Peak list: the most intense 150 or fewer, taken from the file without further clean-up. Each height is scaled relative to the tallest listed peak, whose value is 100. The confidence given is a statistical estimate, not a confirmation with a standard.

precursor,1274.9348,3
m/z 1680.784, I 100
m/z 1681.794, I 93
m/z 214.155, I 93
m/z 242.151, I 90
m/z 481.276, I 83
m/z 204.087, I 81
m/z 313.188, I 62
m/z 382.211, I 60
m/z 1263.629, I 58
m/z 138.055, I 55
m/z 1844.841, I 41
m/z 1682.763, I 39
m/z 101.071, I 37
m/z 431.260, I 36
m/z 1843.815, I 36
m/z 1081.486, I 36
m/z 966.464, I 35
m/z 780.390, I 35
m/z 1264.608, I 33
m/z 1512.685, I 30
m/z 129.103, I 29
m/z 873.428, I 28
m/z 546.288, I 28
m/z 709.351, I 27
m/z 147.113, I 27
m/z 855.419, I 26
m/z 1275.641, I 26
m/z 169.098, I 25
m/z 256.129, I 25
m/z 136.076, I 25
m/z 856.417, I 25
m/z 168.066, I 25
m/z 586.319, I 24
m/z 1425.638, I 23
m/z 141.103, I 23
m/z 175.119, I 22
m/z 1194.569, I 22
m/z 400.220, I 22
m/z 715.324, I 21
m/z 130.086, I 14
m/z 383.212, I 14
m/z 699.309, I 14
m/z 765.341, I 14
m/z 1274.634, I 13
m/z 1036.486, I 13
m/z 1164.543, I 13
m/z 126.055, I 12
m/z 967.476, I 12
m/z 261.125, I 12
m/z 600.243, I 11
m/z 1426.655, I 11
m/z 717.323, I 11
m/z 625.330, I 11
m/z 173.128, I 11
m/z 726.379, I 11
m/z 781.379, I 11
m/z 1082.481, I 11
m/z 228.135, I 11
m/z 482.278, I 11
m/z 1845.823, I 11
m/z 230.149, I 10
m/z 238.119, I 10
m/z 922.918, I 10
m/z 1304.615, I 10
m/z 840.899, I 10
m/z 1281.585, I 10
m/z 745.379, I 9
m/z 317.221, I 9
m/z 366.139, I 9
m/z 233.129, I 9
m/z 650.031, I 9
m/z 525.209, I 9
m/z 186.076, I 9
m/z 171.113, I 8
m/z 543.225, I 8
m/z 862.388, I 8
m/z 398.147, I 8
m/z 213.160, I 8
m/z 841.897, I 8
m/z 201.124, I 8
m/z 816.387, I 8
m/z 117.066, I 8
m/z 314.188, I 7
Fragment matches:
  147.11 y1
  317.22 y3
  431.26 y4
  546.29 y5
  709.35 y6
  780.39 y7
  966.46 y8
  1081.49 y9
  1194.57 y10
  1281.59 y11
  1425.64 y13
  1512.69 y14
  1680.78 y16
  840.90 y16^2+
  1843.82 y17
  242.15 b2
  313.19 b3
  400.22 b4
  586.32 b6
  873.43 b9
  1036.49 b10
  1164.54 b11
  1263.63 b12
  129.10 y1-H2O
  130.09 y1-NH3
  1264.61 y11-NH3
  382.21 b4-H2O
  481.28 b5-H2O
  625.33 b7-H2O
  726.38 b8-H2O
  855.42 b9-H2O
  101.07 a1
  214.16 a2
  141.10 int(PA-CO)
  169.10 int(PA)
  171.11 int(GI)
  173.13 int(TV-CO)
  201.12 int(TV)
  228.14 int(QV)
  233.13 int(YP-CO)
  238.12 int(GPT-H2O)
  256.13 int(GPT)
  261.13 int(YP)
  136.08 Y immonium
  314.19 b3 iso1
  383.21 b4-H2O iso1
  482.28 b5-H2O iso1
  856.42 b9-H2O iso1
  967.48 y8 iso1
  1082.48 y9 iso1
  1681.79 y16 iso1
Proposed peptide: (+57.02)-ALASVSGTEYQVGPTC(+57.02)TTVYPASGSSIDWAYDNGIK - 75%

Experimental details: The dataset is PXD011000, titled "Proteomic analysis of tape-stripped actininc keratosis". In terms of species, the sample is from Homo sapiens. Sample details: material: skin stratum corneum (tape strip); clinical group: actinic keratosis lesion. Cleaved with trypsin. Acquired on Q Exactive with HCD.